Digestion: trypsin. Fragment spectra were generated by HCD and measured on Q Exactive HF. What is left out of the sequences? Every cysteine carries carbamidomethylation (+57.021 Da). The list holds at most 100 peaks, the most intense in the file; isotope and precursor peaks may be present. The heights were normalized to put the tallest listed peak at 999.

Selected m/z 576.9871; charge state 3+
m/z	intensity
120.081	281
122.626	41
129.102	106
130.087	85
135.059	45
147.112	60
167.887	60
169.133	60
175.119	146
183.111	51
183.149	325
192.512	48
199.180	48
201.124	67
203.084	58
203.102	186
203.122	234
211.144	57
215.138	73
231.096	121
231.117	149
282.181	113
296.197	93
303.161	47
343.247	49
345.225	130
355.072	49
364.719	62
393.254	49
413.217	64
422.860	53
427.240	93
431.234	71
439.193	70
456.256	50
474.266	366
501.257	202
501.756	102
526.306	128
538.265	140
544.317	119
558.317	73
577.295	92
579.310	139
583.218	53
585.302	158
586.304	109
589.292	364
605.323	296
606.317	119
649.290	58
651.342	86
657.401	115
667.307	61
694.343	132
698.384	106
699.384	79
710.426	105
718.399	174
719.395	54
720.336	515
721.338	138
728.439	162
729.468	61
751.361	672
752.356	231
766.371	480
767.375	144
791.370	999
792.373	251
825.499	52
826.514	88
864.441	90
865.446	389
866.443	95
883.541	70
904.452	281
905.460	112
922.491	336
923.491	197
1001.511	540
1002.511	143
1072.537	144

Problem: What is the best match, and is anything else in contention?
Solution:
* MVVTLIAPIAMDEGLR - confident

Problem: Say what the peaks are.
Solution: y(1) 175.119, int VT-H2O 183.111, int PI-CO 183.149, int VT 201.124, int AM 203.084, a(2) 203.122, int PI 211.144, int TL 215.138, b(2) 231.117, int IAP 282.181, y(3) 345.225, b(4)-H2O 413.217, b(4) 431.234, y(4)-H2O 456.256, y(4) 474.266, y(9)++ 501.257, y(9)++ isotope 501.756, b(5)-H2O 526.306, b(5) 544.317, y(5) 589.292, b(6) 657.401, b(7)-H2O 710.426, y(6) 720.336, y(6) isotope 721.338, b(7) 728.439, y(7) 791.370, y(7) isotope 792.373, b(8) 825.499, y(8) 904.452, y(8) isotope 905.460, y(9) 1001.511, y(9) isotope 1002.511, y(10) 1072.537

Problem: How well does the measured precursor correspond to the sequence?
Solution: Theory gives m/z 576.9844; the error is then +4.7 ppm.

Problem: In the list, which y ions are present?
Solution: y1, y3, y4, y5, y6, y7, y8, y9 and y10.